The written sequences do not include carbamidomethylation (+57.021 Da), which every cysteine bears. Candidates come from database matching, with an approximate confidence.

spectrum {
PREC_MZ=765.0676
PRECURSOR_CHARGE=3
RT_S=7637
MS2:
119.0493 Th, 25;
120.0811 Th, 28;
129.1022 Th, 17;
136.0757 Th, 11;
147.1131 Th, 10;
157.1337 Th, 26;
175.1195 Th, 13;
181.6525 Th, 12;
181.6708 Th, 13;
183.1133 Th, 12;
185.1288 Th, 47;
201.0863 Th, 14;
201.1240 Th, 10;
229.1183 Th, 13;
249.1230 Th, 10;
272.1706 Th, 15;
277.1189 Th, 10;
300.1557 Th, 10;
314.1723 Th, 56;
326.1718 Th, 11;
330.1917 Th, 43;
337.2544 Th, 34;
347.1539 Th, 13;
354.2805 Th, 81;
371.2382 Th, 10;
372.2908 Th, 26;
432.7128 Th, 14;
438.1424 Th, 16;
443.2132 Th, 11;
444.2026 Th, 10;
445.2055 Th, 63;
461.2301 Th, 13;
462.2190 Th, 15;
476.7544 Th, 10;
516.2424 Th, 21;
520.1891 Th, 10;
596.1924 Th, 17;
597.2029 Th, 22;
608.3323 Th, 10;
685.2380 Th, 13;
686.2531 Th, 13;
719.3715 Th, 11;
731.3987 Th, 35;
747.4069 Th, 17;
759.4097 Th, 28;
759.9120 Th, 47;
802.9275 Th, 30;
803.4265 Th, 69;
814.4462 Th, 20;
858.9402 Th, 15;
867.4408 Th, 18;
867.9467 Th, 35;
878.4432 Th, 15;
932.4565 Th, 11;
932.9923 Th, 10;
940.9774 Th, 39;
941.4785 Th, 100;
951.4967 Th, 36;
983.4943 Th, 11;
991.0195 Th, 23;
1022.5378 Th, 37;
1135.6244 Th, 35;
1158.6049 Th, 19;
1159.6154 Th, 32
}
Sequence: LAEVFESGPEVLAHNVETVPR
ID confidence: almost certain, 99%
Chemical formula: C102H161N27O33 | Theoretical neutral mass: 2292.1750 Da | Share of listed intensity explained: 37% | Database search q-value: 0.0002 | Protein match: Lipoyl synthase (lipA, P9WK91) | Position in protein: 166-186 | Observed mass: 2292.181 Da | Residues the ladder does not order: L1-A2, G8-V11, N15-T18
Annotated peaks: imm F 120.0811; a2 157.1337; y1 175.1195; b2 185.1288; y2 272.1706; int(AEV) 300.1557; b3 314.1723; int(PEV) 326.1718; y3 371.2382; y14²⁺ 759.4097; y14²⁺+i 759.9120; y15²⁺ 802.9275; y7 814.4462; y16-NH3²⁺ 858.9402; y16²⁺ 867.4408; y16²⁺+i 867.9467; y17-NH3²⁺ 932.4565; y17²⁺ 940.9774; y8 951.4967; y9 1022.5378; y10 1135.6244

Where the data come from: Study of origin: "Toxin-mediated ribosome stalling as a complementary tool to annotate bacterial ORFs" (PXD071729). The sample material stems from Mycobacterium tuberculosis H37Rv. Protease used: trypsin. Acquired on Orbitrap Eclipse.